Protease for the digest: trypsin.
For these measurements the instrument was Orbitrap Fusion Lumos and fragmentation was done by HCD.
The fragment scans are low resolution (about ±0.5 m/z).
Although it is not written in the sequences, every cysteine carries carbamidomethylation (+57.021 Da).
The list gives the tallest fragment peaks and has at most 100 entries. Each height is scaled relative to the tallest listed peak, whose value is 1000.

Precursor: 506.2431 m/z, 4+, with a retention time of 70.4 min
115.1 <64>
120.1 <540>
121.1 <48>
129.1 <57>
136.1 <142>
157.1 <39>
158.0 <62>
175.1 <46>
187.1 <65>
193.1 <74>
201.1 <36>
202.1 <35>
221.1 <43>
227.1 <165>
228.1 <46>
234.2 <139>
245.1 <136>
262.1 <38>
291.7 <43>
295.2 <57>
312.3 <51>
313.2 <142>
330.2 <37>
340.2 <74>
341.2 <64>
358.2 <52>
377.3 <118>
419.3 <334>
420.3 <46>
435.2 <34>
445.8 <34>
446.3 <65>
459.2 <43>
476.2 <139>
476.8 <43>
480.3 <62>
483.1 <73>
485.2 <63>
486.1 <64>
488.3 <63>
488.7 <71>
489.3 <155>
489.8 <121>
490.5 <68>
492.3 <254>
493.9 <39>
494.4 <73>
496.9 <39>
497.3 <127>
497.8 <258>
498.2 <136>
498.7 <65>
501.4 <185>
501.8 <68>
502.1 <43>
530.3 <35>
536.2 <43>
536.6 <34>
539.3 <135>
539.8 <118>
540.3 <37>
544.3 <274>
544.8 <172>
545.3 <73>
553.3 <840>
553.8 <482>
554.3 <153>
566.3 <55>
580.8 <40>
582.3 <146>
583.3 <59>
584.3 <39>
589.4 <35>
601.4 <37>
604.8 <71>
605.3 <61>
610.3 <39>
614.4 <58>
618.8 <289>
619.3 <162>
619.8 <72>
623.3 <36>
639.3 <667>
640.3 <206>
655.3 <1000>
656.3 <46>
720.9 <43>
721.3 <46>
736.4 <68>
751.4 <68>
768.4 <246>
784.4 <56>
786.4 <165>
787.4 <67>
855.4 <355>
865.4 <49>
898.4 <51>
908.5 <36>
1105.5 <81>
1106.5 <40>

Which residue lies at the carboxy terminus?
K, lysine.

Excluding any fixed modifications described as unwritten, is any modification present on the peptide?
Modifications to report: none.

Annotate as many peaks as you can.
| m/z | ion |
|---|---|
| 553.3 | b10 2+ |
| 639.3 | y6 |
| 120.1 | immonium F |
| 419.3 | y4 |
| 618.8 | b11 2+ |
| 544.3 | b10-H2O 2+ |
| 768.4 | y7-H2O |
| 640.3 | y6 13C |
| 786.4 | y7 |
| 489.3 | b9 2+ |
| 582.3 | y5 |
| 136.1 | immonium Y |
| 234.2 | y2 |
| 1105.5 | b10 |
| 736.4 | b6 |
| 787.4 | y7 13C |
| 187.1 | a2 |
| 605.3 | b5-H2O |
| 583.3 | y5 13C |
| 420.3 | y4 13C |
| 720.9 | b13 2+ |
| 1106.5 | b10 13C |
| 330.2 | b3 |
| 623.3 | b5 |

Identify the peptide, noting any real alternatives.
- DVDHRLPGSQMFGYGQSK	0.99